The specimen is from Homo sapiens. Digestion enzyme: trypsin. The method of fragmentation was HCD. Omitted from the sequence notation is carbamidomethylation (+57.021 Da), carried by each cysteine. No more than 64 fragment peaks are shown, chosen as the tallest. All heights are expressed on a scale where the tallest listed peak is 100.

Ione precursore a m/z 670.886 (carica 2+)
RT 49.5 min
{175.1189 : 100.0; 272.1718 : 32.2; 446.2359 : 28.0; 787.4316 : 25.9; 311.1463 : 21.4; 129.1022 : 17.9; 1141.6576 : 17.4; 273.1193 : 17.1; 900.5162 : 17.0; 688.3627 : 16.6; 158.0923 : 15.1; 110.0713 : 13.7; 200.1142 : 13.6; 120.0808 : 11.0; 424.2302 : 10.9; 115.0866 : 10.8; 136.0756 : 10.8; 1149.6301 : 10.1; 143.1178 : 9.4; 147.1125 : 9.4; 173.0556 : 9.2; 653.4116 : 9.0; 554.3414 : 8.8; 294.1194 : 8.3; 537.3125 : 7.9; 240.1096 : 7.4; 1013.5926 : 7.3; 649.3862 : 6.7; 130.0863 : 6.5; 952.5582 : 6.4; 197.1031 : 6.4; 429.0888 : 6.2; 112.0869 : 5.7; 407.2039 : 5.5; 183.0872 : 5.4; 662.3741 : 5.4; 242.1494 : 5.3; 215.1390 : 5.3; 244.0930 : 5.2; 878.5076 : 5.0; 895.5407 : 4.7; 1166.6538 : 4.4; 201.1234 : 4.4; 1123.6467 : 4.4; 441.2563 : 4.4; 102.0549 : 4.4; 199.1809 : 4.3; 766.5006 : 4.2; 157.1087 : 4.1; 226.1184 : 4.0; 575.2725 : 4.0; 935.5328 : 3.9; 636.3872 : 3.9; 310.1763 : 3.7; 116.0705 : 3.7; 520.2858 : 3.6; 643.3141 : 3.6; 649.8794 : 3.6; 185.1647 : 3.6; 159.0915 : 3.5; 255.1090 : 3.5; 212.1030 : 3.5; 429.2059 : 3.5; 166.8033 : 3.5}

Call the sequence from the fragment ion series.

Precursor at m/z 670.886 and 2+, hence neutral mass 1339.757 Da.

y ladder (C-terminus first), start = water + proton (19.018):
y1 175.1189: +156.1011 = R
y 446.2359: +271.1170 = possibly D + R
y 688.3627: +242.1268 = possibly E + L/I, or K + N
y 787.4316: +99.0689 = V
y 900.5162: +113.0846 = L/I
y 1013.5926: +113.0764 = L/I
y 1141.6576: +128.0650 = possibly Q, or A + G
Beyond the last y ion, up to the whole peptide (MH+): 199.11 = possibly A + Q

Reading the b ions from the N-terminus, with a proton (1.007) as the start:
b 200.1142: +199.1069 = possibly A + Q
b 441.2563: +241.1421 = possibly L/I + Q
b 554.3414: +113.0851 = L/I
b 653.4116: +99.0702 = V
b 766.5006: +113.0890 = L/I
b 895.5407: +129.0401 = E
b 952.5582: +57.0175 = G
b 1166.6538: +214.0956 = possibly D + V
From the last b ion up to MH+ less water: 156.10 = R

That gives [gap 199.1069][gap 128.0650]LLVLEG[gap 214.0956]R; these steps do not settle the rest. L is written for L/I.

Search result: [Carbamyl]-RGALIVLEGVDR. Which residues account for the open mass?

Gap 199.1069 -> [Carbamyl]-R (199.107)
Gap 128.0650 -> GA (128.059)
Gap 214.0956 -> VD (214.095)
The peptide's calculated mass is 1339.757 Da.

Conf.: 0.99
Fragment matches: 102.05 -> immonium E | 112.09 -> immonium R-NH3 | 157.11 -> y1-H2O | 158.09 -> y1-NH3 | 175.12 -> y1 | 200.11 -> b1 | 240.11 -> b2-NH3 | 242.15 -> int(GAL) | 273.12 -> y2-NH3 | 311.15 -> b3-NH3 | 424.23 -> b4-NH3 | 429.21 -> y4-NH3 | 441.26 -> b4 | 446.24 -> y4 | 537.31 -> b5-NH3 | 554.34 -> b5 | 636.39 -> b6-NH3 | 653.41 -> b6 | 662.37 -> prec-NH3++ | 688.36 -> y6 | 766.50 -> b7 | 787.43 -> y7 | 878.51 -> b8-NH3 | 895.54 -> b8 | 900.52 -> y8 | 935.53 -> b9-NH3 | 952.56 -> b9 | 1013.59 -> y9 | 1123.65 -> y11-H2O | 1141.66 -> y11 | 1149.63 -> b11-NH3 | 1166.65 -> b11